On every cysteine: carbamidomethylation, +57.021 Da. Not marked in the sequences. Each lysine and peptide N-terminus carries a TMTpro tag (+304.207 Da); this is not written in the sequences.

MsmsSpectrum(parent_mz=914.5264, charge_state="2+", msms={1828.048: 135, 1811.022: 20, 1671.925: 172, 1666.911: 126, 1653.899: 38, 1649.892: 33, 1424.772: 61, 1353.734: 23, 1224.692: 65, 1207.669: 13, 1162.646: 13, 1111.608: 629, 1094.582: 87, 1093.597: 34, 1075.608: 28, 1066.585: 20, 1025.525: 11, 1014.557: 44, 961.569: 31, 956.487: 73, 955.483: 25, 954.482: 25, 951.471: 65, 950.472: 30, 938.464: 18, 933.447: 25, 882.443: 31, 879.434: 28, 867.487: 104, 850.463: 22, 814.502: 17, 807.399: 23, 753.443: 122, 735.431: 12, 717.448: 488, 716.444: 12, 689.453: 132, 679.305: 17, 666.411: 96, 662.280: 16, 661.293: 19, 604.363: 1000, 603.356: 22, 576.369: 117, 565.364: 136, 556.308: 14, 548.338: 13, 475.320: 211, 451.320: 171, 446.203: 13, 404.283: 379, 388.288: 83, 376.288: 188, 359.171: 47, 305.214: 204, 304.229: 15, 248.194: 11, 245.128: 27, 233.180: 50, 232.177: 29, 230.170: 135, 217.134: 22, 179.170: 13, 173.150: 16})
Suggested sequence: VAEIPFNSTNK
Estimated confidence: near certain, 99%
Formula: C70[13C]14H136N16[15N]4O24; Theoretical neutral mass: 1827.0387 Da; Error: -0.3 ppm; Cleavages seen: 10 of 10; Precursor neutral mass: 1827.038 Da; Residues the ladder does not order: none
Interpreted peaks: b3 604.363, y7 1111.608, b4 717.448, b1 404.283, b2 475.320, tag ion 305.214, a1 376.288, y1 451.320, y2 565.364, p 1828.048, a4 689.453, y4 753.443, a3 576.369, y5 867.487, y3 666.411, y7-17 1094.582, y8 1224.692, y10 1424.772, int(PFN) 359.171, y6 1014.557, y7-18 1093.597, b6 961.569, b7 1075.608, int(PF) 245.128, y9 1353.734, int(PF-28) 217.134, y5-17 850.463, int(PFNSTN) 661.293, b5 814.502, y7^2 556.308, y8-17 1207.669, int(PFNS) 446.203, y2-17 548.338, b8 1162.646, y4-18 735.431

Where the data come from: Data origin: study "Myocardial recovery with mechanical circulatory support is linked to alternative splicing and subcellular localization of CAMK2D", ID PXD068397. Species sampled: Homo sapiens. enzyme=trypsin. Source instrument: Q Exactive HF-X. Fragment m/z values are singly charged equivalents where a charge could be assigned, and as recorded otherwise.